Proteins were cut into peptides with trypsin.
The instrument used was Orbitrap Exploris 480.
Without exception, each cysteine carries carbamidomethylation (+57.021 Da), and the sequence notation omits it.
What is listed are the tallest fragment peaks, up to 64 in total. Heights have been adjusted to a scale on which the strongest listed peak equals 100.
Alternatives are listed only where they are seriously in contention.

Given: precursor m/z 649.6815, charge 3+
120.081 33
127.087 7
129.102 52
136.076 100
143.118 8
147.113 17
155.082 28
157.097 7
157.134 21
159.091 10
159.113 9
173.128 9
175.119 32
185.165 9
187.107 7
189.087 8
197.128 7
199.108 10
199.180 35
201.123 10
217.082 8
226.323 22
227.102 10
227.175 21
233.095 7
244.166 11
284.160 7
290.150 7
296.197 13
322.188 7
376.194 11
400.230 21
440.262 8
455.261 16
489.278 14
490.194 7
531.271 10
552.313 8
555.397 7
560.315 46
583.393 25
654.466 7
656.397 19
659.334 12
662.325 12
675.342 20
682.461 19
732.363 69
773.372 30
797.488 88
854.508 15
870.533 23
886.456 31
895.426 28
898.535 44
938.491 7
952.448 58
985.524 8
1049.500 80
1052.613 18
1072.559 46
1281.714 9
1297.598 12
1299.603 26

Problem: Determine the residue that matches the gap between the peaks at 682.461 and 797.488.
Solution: Difference 115.027, in line with aspartate (D) (residue mass 115.027).

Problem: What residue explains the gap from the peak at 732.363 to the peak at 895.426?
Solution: gap=163.063; residue=tyrosine (Y); residue mass=163.063

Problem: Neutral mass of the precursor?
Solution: Applying (m/z − 1.00728) × 3 yields 1946.023 Da.

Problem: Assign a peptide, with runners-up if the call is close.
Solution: LRLTVVDTPGYGDAINSR
Confidence in the match: 99%

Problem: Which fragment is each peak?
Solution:
m/z 175.12: y1
m/z 376.19: y3
m/z 489.28: y4
m/z 560.32: y5
m/z 675.34: y6
m/z 732.36: y7
m/z 895.43: y8
m/z 952.45: y9
m/z 1049.50: y10
m/z 583.39: b5
m/z 682.46: b6
m/z 797.49: b7
m/z 898.54: b8
m/z 1052.61: b10
m/z 127.09: b2-NH3(2+)
m/z 555.40: a5
m/z 654.47: a6
m/z 155.08: int PG
m/z 173.13: int TV-CO
m/z 189.09: int DT-CO
m/z 199.11: int TP
m/z 201.12: int TV
m/z 217.08: int DT
m/z 490.19: int PGYGD
m/z 136.08: immonium Y